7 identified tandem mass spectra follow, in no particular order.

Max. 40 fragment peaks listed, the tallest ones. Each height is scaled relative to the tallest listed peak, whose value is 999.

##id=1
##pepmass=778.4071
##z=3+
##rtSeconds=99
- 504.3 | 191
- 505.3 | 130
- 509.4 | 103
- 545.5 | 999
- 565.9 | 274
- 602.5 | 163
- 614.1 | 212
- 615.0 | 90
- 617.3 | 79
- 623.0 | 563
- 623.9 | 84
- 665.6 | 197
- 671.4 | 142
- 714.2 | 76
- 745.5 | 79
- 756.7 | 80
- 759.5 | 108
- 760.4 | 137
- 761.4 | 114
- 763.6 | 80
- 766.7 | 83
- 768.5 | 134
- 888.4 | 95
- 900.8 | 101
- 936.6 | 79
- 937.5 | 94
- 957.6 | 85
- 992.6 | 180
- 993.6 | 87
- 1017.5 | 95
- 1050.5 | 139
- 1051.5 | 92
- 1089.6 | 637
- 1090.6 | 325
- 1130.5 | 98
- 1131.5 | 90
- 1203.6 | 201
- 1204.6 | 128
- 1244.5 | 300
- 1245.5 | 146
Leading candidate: RLGVEEGM[Oxidation]ELNPPIFDLFLK
Confidence: 90%
Marked peaks: 992.6: y8; 1089.6: y9; 545.5: y9^2; 1203.6: y10; 602.5: y10^2; 888.4: b8; 1017.5: b9; 509.4: b9^2; 1130.5: b10; 565.9: b10^2; 1244.5: b11; 623.0: b11^2; 671.4: b12^2; 617.3: y5-H2O; 714.2: y12-H2O^2; 993.6: y8+i; 1090.6: y9+i; 1204.6: y10+i; 1245.5: b11+i

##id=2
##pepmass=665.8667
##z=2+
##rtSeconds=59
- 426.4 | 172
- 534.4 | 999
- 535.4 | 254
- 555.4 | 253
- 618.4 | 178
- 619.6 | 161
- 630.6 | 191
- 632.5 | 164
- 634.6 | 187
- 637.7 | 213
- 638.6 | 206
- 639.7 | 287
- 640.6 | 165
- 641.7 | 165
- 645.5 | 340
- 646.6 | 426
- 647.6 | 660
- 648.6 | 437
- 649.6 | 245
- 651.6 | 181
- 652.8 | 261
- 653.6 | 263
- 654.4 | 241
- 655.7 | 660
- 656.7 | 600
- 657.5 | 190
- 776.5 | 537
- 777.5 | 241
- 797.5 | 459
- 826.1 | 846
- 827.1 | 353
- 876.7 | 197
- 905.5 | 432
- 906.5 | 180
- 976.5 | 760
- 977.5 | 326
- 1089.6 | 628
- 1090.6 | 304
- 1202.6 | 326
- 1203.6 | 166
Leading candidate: KLIAELEPFDR
Confidence: 99%
Marked peaks: 534.4: y4; 776.5: y6; 905.5: y7; 976.5: y8; 1089.6: y9; 1202.6: y10; 426.4: b4; 555.4: b5; 797.5: b7; 876.7: b8-H2O; 535.4: y4+i; 777.5: y6+i; 906.5: y7+i; 977.5: y8+i; 1090.6: y9+i; 1203.6: y10+i

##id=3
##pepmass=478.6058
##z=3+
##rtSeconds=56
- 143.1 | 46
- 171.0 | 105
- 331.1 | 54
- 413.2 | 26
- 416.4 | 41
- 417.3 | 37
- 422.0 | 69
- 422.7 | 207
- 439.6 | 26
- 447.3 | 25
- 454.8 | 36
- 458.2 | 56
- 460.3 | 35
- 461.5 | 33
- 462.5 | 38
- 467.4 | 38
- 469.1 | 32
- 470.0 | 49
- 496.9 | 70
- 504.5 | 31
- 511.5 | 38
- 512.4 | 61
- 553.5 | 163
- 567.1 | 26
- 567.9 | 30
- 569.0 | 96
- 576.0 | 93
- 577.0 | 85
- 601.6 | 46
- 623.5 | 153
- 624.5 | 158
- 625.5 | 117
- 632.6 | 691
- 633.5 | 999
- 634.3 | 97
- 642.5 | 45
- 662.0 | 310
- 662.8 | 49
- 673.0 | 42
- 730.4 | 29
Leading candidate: DALIVKEPGGLGHK
Confidence: 90%
Marked peaks: 171.0: y3^2; 567.9: y11^2; 624.5: y12^2; 413.2: b4; 512.4: b5; 576.0: b12^2; 623.5: b6-NH3

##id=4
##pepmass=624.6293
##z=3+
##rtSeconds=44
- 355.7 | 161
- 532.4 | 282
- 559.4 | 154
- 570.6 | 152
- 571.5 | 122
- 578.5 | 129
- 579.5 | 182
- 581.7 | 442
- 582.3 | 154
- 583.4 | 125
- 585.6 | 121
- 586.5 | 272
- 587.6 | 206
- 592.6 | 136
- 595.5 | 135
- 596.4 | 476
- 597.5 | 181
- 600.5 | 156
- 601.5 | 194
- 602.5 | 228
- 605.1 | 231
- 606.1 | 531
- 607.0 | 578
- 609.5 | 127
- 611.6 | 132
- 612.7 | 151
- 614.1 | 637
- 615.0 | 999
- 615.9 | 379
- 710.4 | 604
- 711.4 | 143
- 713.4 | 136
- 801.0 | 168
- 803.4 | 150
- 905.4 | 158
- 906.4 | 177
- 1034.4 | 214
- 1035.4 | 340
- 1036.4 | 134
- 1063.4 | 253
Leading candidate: YVAEDNEGNAVNPNLPR
Confidence: 90%
Marked peaks: 596.4: y5; 710.4: y6; 355.7: y6^2; 1063.4: b10; 532.4: b10^2; 581.7: b11^2; 801.0: b15^2; 803.4: b7-H2O; 578.5: b5 or y5-H2O; 597.5: y5+i; 711.4: y6+i

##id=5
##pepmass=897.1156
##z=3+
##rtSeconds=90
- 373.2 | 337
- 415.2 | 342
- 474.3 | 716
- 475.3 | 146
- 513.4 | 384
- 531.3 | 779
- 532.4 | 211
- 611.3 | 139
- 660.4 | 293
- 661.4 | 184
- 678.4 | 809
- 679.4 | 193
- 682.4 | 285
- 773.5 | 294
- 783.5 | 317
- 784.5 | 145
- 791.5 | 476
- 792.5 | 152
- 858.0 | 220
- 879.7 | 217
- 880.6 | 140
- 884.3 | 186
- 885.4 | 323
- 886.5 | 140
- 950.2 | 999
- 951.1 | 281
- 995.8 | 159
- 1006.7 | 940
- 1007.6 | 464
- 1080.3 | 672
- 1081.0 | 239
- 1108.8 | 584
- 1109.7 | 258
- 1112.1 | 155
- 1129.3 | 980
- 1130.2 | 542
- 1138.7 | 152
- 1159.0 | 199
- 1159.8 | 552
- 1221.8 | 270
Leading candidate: TQNAPVATPQELADYDAIIFGTPTR
Confidence: 90%
Marked peaks: 373.2: y3; 474.3: y4; 531.3: y5; 678.4: y6; 791.5: y7; 415.2: b4; 611.3: b6; 682.4: b7; 783.5: b8; 858.0: b16^2; 950.2: b18^2; 1006.7: b19^2; 1080.3: b20^2; 1108.8: b21^2; 1159.0: b22^2; 513.4: y5-H2O; 660.4: y6-H2O; 773.5: y7-H2O; 1221.8: y23-H2O^2; 475.3: y4+i; 532.4: y5+i; 679.4: y6+i; 784.5: b8+i; 792.5: y7+i

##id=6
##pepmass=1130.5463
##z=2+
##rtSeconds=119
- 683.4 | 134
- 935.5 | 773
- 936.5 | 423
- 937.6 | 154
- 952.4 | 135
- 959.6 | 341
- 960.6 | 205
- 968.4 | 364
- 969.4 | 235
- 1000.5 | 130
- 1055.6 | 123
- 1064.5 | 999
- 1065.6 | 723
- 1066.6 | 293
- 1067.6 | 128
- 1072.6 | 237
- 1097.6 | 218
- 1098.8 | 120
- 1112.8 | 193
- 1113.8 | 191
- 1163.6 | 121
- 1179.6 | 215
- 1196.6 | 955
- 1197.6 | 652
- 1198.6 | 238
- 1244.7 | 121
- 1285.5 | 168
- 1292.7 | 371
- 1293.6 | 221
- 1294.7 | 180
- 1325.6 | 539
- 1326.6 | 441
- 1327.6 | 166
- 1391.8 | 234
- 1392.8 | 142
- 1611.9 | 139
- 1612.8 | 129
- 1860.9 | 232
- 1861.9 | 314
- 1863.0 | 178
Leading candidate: GNVEPGEWVEVEPFNALFGGL
Confidence: 90%
Marked peaks: 935.5: y9; 1064.5: y10; 1163.6: y11; 1292.7: y12; 1391.8: y13; 1860.9: y17; 683.4: b7; 968.4: b9; 1097.6: b10; 1196.6: b11; 1325.6: b12; 1179.6: b11-NH3; 936.5: y9+i; 969.4: b9+i; 1065.6: y10+i; 1197.6: b11+i; 1293.6: y12+i; 1326.6: b12+i; 1392.8: y13+i; 1861.9: y17+i

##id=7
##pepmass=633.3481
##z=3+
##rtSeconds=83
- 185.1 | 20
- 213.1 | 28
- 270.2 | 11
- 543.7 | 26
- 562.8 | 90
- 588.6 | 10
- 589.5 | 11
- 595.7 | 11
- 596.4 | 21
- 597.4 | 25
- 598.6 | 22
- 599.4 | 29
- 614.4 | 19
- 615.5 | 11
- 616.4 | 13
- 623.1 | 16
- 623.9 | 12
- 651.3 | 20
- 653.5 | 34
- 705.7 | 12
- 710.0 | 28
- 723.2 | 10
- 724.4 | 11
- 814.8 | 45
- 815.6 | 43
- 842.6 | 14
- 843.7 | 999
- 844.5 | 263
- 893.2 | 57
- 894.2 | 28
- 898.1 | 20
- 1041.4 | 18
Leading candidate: LVGPLIEVMGSAGEELKR
Confidence: 90%
Marked peaks: 653.5: y12^2; 710.0: y13^2; 814.8: y15^2; 543.7: y15^3; 843.7: y16^2; 562.8: y16^3; 893.2: y17^2; 213.1: b2

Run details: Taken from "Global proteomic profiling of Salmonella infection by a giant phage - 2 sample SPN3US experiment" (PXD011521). The study profiles the proteome of Salmonella enterica serovar Typhimurium cells infected with the giant phage SPN3US. It compares them with an uninfected culture at 20 minutes post infection. Each sample's gel lane was cut into six slices that were analysed separately. Cleavage enzyme: trypsin. Analysis was carried out on LTQ Orbitrap Velos. Expect fragment mass errors of up to 0.5 m/z.